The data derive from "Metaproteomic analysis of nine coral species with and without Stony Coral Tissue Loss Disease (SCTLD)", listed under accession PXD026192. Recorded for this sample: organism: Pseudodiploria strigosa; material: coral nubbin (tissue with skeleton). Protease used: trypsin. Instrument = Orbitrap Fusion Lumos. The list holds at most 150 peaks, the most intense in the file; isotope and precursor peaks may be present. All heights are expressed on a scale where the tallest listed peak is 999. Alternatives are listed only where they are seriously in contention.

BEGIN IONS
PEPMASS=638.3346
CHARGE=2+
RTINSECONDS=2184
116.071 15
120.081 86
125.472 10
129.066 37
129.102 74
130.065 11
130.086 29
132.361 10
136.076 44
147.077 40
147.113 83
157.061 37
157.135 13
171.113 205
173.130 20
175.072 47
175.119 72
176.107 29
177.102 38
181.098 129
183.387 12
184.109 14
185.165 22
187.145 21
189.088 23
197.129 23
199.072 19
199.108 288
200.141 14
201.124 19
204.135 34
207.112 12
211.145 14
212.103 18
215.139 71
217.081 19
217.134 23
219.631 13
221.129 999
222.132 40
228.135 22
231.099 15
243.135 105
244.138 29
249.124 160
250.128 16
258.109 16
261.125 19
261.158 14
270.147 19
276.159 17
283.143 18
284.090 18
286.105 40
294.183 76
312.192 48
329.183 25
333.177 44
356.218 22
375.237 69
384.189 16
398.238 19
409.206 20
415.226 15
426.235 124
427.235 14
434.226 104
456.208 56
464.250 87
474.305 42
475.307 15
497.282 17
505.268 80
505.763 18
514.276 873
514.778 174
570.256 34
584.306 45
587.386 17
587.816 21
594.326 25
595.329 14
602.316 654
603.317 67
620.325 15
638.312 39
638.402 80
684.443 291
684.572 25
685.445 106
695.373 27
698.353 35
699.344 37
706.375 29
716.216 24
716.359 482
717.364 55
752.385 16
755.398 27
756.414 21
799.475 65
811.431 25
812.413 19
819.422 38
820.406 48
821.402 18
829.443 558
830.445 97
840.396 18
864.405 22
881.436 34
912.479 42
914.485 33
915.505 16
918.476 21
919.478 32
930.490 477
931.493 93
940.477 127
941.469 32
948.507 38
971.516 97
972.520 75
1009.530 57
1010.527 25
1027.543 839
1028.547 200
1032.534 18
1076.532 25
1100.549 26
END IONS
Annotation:
- 147.11: y1
- 276.16: y2
- 333.18: y3
- 434.23: y4
- 505.27: y5
- 602.32: y6
- 716.36: y7
- 829.44: y8
- 415.23: y8++
- 930.49: y9
- 1027.54: y10
- 514.28: y10++
- 587.82: y11++
- 249.12: b2
- 129.10: y1-H2O
- 130.09: y1-NH3
- 584.31: y6-H2O
- 698.35: y7-H2O
- 811.43: y8-H2O
- 812.41: y8-NH3
- 912.48: y9-H2O
- 1009.53: y10-H2O
- 505.76: y10-NH3++
- 221.13: a2
- 171.11: PT-CO internal
- 181.10: PT-H2O internal
- 184.11: NP-CO internal
- 187.15: TI-CO internal
- 197.13: TI-H2O internal
- 199.11: PT internal
- 200.14: IN-CO internal
- 212.10: NP internal
- 215.14: TI internal
- 228.14: IN internal
- 270.15: PAT internal
- 283.14: NPA internal
- 294.18: PTI-H2O internal
- 312.19: PTI internal
- 329.18: TIN internal
- 384.19: NPAT internal
- 426.24: PTIN internal
- 456.21: PATGE internal
- 594.33: PTINPA internal
- 120.08: Imm-F
- 222.13: a2 isotope
- 250.13: b2 isotope
- 427.24: PTIN internal isotope
- 514.78: y10++ isotope
- 595.33: PTINPA internal isotope
- 603.32: y6 isotope
- 717.36: y7 isotope
- 830.45: y8 isotope
- 931.49: y9 isotope
- 1010.53: y10-H2O isotope
- 1028.55: y10 isotope
Peptide: TFPTINPATGEK
Assignment confidence: high
Molecular formula: C57H90N14O19; Calculated mass: 1274.6507 Da; Intensity explained: 74%; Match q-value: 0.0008; Observed mass: 1274.655 Da; Residues whose order the peaks leave open: none